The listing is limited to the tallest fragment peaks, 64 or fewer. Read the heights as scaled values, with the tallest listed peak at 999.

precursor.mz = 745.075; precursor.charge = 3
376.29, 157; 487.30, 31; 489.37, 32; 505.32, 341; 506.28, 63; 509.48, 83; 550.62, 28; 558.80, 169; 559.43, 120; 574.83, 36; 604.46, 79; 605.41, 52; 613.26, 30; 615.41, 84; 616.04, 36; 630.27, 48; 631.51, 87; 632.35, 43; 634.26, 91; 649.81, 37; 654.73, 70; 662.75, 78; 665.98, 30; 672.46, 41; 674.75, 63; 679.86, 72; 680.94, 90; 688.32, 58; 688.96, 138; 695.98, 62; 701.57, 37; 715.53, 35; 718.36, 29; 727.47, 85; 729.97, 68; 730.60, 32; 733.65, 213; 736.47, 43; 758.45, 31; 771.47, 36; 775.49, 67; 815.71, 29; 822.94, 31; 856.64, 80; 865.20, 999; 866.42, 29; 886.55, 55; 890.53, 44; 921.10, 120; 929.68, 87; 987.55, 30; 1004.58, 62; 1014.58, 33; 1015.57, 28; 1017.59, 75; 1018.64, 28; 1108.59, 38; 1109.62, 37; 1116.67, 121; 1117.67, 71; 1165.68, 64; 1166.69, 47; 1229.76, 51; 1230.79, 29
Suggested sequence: (tmt)-LSEIVDMVLNDGNVEK(tmt)
Probability: 99%
Mods: a TMT 6/10/11-plex tag on the N-terminus and a TMT 6/10/11-plex tag on K16
Molecular formula: C91[13C]8H167N21[15N]2O32S
Backbone bonds with an ion: 11 of 15
Protein's organism: Rattus norvegicus
Precursor neutral mass: 2232.203 Da
Peptide ends: one end was not made by the enzyme
Order taken from the database: L1-I4, G12-N13
Ion assignments: 376.29 -> y1, 505.32 -> y2, 506.28 -> y2 isotope, 509.48 -> b7++, 558.80 -> b8++, 559.43 -> b3 or y8++, 604.46 -> y3, 615.41 -> b9++, 672.46 -> b4, 729.97 -> b11++, 771.47 -> b5, 775.49 -> y5, 865.20 -> b14++, 886.55 -> b6, 890.53 -> y6, 929.68 -> b15++, 987.55 -> y7-NH3, 1004.58 -> y7, 1017.59 -> b7, 1018.64 -> b7 isotope, 1116.67 -> b8, 1229.76 -> b9, 1230.79 -> b9 isotope

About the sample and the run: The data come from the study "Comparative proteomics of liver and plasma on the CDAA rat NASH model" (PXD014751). The origin of the sample is Rattus norvegicus. The sample: strain: Han Wistar (RjHan:WI); time: 12 weeks on diet; diet: CDAA and CSAA animals mixed in one TMT plex. For digestion, trypsin was used. Data were collected with CID fragmentation on Orbitrap Fusion Lumos. Fragment tolerance: 0.5 m/z.